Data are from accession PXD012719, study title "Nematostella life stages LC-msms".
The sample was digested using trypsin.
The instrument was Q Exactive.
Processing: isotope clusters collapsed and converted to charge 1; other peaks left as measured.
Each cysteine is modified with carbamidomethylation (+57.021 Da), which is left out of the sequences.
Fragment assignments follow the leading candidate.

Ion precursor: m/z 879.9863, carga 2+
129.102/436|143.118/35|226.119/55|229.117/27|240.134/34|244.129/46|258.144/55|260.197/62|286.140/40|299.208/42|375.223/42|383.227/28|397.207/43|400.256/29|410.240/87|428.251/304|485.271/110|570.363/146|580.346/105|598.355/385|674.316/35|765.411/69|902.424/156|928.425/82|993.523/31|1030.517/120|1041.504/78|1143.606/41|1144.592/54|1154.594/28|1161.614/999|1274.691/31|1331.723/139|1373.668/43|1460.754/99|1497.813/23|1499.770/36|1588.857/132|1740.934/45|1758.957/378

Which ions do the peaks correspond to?
143.118 [a2] | 229.117 [int. LD] | 240.134 [int. KE-H2O] | 244.129 [int. DK] | 258.144 [int. KE] | 260.197 [y2] | 299.208 [b3] | 375.223 [y3] | 397.207 [int. EGIP] | 400.256 [a4] | 410.240 [b4-H2O] | 428.251 [b4] | 485.271 [b5] | 570.363 [a6] | 580.346 [b6-H2O] | 598.355 [b6] | 674.316 [int. PALDNY] | 765.411 [y6] | 993.523 [y8] | 1143.606 [y10-H2O] | 1144.592 [y10-NH3] | 1161.614 [y10] | 1274.691 [y11] | 1331.723 [y12] | 1460.754 [y13] | 1499.770 [b14] | 1588.857 [y14] | 1758.957 [precursor]

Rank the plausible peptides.
GLKEGIPALDNYLDKL
Match confidence: secure, 99%

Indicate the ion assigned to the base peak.
For m/z 1161.614, the assignment is y10: the last 10 residues (PALDNYLDKL), charge 1+.

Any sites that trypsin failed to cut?
Missed after K3 and K15; count 2.